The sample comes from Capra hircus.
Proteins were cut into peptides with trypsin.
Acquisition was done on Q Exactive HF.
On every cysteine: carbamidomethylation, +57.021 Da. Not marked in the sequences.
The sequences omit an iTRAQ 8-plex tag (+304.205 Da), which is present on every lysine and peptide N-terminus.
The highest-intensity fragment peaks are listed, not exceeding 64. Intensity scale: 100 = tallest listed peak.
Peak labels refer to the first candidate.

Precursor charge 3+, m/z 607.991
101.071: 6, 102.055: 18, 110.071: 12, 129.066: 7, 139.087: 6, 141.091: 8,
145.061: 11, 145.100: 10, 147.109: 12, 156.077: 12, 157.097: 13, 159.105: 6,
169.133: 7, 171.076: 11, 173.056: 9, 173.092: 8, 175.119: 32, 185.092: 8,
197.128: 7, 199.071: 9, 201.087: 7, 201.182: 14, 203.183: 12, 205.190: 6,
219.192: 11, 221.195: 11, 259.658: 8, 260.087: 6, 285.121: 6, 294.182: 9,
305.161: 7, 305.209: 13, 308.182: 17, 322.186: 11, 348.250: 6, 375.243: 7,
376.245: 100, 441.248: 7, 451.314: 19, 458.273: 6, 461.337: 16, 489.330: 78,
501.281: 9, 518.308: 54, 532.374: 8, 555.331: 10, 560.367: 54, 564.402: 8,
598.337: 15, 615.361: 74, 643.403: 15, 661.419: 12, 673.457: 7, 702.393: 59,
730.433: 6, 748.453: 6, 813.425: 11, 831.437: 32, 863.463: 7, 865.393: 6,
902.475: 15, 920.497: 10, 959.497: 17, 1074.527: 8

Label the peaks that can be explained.
101.071  internal-GA-CO
102.055  imm E
129.066  internal-GA
145.061  internal-N(+0.98)G-CO
157.097  internal-SP-CO
169.133  internal-PV-CO
173.056  internal-N(+0.98)G
173.092  internal-AT
175.119  y1
185.092  internal-SP
197.128  internal-PV
201.087  internal-AE
259.658  y4^2
260.087  internal-SN(+0.98)G
294.182  internal-PPV
305.161  y2-NH3
308.182  y5^2
322.186  y2
348.250  a1
376.245  b1
441.248  internal-PPVF
461.337  a2
489.330  b2
501.281  y4-NH3
518.308  y4
532.374  a3
560.367  b3
598.337  y5-NH3
615.361  y5
643.403  b4-H2O
661.419  b4
702.393  y6
730.433  b5-H2O
748.453  b5
813.425  y7-H2O
831.437  y7
863.463  b6
902.475  y8
920.497  b7
959.497  y9
1074.527  y10

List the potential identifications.
ALATSN(+0.98)GAESPPVFR (confident)